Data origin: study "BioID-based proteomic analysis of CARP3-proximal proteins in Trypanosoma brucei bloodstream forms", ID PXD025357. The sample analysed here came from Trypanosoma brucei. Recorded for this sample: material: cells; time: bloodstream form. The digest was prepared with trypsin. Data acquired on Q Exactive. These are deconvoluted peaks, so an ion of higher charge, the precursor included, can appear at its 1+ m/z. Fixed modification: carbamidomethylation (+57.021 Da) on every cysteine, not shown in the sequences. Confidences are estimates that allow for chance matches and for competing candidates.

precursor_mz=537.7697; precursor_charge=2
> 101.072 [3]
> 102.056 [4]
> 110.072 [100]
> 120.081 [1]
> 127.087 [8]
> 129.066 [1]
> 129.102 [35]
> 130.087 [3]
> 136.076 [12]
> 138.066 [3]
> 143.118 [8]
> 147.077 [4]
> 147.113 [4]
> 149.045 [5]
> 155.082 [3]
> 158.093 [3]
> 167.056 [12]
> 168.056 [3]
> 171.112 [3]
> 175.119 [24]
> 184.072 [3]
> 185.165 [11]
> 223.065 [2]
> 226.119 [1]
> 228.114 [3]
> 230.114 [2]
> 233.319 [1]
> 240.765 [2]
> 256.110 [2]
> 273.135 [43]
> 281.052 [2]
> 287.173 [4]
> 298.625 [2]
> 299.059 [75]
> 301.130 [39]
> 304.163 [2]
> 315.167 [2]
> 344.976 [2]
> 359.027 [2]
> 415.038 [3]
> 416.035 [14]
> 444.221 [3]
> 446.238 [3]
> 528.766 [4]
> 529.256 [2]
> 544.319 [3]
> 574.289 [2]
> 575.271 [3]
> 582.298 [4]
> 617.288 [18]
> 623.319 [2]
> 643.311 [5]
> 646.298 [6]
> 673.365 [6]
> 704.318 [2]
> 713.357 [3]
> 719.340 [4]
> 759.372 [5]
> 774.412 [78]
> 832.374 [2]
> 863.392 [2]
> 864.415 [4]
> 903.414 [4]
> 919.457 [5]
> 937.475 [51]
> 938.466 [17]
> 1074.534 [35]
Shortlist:
#1 HYTEQQLR 99%
PTMs: none | Calculated monoisotopic mass: 1073.5254 Da | Error: -0.5 ppm | Share of listed intensity explained: 57% | Backbone bonds with an ion: 5 of 7 | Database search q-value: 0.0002 | Species: Trypanosoma brucei | Neutral mass: 1073.525 Da | Order not shown by the fragments: Q5-L7
Interpreted peaks: 101.072 (Imm-Q) | 102.056 (Imm-E) | 110.072 (Imm-H) | 136.076 (Imm-Y) | 158.093 (y1-NH3) | 175.119 (y1) | 273.135 (a2) | 301.130 (b2) | 528.766 (precursor-H2O 2+) | 529.256 (precursor-NH3 2+) | 544.319 (y4) | 673.365 (y5) | 774.412 (y6) | 919.457 (y7-H2O) | 937.475 (y7) | 1074.534 (precursor)